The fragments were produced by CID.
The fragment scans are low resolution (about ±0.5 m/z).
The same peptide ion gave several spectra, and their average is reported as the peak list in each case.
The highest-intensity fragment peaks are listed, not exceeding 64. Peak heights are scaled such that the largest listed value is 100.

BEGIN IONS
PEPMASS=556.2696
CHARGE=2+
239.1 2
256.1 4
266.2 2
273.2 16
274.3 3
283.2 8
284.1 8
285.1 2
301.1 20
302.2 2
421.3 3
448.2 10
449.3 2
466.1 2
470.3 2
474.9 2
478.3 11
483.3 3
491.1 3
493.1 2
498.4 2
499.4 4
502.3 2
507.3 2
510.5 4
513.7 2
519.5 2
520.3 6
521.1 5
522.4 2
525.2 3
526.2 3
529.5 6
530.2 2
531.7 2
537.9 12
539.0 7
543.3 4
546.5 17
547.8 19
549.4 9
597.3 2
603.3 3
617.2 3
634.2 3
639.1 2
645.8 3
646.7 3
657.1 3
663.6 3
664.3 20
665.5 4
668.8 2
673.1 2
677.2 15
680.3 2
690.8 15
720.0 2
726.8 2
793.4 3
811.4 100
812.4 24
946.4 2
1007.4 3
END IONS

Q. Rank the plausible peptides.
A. NWFDAGFVR
Confidence in the match: near certain, 99%
Next best: none

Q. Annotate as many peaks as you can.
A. 811.4 is y7 | 812.4 is y7 iso1 | 301.1 is b2 | 664.3 is y6 | 273.2 is a2 | 478.3 is y4 | 448.2 is b3 | 549.4 is y5 | 284.1 is b2-NH3 | 283.2 is b2-H2O | 793.4 is y7-H2O | 634.2 is b5 | 617.2 is b5-NH3 | 421.3 is y3 | 449.3 is b3 iso1

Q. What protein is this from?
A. Small ribosomal subunit protein bS1m (mrp51, O42855), residues 89 to 97.

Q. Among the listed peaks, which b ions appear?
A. b2, b3 and b5.

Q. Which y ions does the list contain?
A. y3, y4, y5, y6 and y7.